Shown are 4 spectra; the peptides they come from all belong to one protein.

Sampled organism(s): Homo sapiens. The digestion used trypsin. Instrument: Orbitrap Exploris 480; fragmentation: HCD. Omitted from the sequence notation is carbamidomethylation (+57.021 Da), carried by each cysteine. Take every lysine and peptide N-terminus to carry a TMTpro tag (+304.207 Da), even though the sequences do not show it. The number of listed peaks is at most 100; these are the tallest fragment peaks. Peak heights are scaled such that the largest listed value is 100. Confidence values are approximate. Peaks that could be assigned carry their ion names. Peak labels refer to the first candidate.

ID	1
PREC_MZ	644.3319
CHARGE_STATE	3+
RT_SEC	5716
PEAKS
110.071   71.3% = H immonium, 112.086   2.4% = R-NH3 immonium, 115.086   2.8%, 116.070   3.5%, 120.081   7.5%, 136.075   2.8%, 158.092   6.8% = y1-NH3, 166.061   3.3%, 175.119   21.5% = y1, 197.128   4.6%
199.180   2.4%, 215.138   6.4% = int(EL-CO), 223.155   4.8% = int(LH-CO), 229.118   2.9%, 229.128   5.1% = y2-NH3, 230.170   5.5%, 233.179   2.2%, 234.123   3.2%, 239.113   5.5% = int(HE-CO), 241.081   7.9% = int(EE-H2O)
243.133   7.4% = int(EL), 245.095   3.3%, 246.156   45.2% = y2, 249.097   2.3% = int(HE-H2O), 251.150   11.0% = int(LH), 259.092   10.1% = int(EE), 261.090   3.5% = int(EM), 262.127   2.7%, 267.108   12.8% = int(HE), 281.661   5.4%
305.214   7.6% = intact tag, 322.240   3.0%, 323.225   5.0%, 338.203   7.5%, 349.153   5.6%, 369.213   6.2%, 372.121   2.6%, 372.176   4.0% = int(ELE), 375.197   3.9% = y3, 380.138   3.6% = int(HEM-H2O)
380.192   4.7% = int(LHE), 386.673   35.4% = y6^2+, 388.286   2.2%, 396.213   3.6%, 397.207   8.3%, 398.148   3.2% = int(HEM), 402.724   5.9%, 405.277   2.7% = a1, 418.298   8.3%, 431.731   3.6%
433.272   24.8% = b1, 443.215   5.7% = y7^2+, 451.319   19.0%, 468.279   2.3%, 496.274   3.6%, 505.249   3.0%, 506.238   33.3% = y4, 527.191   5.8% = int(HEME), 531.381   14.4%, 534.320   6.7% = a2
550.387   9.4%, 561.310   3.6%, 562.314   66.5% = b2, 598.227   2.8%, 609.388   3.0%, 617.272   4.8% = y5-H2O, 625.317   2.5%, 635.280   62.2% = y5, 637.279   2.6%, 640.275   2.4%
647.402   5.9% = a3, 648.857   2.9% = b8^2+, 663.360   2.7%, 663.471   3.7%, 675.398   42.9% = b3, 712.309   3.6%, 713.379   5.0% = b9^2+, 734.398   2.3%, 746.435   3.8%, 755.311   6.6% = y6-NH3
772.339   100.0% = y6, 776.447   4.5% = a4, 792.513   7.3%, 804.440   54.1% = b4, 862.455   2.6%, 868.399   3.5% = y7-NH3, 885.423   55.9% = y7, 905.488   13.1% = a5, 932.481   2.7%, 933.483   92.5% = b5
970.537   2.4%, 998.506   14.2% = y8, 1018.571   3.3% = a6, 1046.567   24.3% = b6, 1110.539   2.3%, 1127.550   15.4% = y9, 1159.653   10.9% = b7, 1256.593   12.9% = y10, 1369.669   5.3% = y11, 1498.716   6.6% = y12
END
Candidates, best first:
1) QELEEILHEMEAR (99%)

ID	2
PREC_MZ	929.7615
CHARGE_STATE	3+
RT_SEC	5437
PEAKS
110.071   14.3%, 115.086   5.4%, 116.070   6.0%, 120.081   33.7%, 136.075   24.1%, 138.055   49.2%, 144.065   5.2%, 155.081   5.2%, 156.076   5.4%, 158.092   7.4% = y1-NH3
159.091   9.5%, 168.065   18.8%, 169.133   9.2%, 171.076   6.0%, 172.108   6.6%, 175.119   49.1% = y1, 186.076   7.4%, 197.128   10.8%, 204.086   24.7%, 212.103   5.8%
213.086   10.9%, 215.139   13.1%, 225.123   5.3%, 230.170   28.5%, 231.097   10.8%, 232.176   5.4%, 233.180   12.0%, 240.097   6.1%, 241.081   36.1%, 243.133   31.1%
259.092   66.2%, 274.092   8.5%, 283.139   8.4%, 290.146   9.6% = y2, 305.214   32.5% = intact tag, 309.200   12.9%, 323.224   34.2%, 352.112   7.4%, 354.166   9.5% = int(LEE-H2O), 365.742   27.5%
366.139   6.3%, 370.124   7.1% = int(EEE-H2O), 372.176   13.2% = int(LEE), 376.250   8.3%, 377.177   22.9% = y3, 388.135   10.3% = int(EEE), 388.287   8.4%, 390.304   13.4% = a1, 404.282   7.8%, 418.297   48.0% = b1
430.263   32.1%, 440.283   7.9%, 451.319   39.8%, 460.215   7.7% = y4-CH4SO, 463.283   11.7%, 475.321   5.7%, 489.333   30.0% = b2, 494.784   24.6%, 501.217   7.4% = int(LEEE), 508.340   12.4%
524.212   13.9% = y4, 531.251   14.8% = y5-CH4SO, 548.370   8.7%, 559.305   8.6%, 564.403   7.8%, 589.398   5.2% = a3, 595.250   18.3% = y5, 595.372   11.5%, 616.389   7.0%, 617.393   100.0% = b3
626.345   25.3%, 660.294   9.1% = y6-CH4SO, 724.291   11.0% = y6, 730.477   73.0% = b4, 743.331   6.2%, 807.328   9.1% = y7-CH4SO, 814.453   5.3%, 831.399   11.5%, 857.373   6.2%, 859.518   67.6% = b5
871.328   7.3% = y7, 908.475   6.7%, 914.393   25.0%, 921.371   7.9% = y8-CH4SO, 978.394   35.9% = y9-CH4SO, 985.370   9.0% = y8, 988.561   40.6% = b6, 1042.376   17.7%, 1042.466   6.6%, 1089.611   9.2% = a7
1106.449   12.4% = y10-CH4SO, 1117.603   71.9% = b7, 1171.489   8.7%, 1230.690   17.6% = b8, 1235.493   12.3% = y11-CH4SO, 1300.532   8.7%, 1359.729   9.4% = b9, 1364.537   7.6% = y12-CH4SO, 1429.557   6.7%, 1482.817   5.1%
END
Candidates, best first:
1) IAQLEEELEEEQGNM(+15.99)EAM(+15.99)SDR (90%)

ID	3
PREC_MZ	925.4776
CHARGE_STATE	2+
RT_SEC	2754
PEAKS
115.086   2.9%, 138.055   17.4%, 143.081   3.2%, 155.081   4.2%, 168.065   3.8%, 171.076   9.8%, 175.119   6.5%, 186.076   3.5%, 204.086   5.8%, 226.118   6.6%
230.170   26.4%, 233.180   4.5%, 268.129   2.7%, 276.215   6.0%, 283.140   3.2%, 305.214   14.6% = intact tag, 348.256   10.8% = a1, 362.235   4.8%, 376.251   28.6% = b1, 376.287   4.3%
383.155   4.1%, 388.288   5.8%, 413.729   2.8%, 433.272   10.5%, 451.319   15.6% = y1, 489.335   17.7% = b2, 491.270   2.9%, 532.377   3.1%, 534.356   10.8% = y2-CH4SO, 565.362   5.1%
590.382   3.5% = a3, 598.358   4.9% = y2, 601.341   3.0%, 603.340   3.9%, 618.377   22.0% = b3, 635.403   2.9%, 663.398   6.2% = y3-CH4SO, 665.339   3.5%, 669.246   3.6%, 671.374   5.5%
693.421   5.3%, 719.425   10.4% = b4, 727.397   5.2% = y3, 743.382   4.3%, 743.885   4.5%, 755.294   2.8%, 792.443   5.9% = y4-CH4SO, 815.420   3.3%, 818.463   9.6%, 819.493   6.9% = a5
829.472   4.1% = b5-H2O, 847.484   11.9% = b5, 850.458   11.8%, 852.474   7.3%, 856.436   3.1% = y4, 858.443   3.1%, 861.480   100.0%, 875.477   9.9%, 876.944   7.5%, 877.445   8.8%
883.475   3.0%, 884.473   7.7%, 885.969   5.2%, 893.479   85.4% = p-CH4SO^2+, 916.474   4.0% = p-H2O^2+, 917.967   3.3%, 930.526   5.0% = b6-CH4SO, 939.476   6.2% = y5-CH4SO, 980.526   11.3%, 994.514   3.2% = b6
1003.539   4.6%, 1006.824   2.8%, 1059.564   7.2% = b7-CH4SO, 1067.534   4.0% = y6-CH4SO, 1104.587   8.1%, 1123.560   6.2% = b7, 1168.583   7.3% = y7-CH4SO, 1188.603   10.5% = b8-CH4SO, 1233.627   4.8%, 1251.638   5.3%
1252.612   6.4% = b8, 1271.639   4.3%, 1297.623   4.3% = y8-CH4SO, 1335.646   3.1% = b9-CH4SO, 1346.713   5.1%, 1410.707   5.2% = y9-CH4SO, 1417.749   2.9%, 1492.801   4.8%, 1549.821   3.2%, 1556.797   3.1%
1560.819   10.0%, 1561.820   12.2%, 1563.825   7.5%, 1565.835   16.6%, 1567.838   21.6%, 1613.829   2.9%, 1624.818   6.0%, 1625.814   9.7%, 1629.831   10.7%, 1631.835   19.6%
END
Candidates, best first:
1) ALETQM(+15.99)EEM(+15.99)K (99%)

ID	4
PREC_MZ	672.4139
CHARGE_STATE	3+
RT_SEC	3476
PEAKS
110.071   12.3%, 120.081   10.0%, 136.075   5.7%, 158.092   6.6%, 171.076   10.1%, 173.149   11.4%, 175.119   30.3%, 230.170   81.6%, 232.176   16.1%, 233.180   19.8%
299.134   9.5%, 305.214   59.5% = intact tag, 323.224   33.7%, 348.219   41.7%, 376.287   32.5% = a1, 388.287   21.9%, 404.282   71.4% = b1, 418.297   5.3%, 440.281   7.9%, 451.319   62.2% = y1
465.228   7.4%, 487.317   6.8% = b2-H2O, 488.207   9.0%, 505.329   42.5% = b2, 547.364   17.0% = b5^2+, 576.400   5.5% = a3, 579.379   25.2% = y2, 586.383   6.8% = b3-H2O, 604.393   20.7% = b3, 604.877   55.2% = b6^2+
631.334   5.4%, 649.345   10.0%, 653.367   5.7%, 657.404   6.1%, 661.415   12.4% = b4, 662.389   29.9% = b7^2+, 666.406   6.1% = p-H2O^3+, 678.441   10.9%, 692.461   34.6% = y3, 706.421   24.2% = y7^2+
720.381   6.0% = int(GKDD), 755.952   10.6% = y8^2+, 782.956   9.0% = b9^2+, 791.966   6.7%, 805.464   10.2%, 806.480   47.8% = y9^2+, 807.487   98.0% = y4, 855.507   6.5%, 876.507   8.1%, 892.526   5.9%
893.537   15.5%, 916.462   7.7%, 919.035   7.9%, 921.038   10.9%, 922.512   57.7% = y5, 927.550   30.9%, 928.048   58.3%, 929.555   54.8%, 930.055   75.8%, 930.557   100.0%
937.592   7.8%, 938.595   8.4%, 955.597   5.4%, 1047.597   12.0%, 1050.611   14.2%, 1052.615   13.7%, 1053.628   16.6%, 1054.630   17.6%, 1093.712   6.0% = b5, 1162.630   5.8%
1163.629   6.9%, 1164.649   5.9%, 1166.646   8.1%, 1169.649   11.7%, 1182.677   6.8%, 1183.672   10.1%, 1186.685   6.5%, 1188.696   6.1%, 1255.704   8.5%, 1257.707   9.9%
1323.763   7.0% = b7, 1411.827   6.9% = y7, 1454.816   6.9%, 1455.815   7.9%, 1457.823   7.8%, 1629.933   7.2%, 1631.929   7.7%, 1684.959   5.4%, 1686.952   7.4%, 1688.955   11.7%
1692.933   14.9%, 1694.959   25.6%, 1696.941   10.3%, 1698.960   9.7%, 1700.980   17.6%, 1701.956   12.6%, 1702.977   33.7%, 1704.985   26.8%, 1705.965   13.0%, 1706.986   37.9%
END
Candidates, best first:
1) VTVGKDDIQK (99%)

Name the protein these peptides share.
Myosin-11 (MYH11, P35749).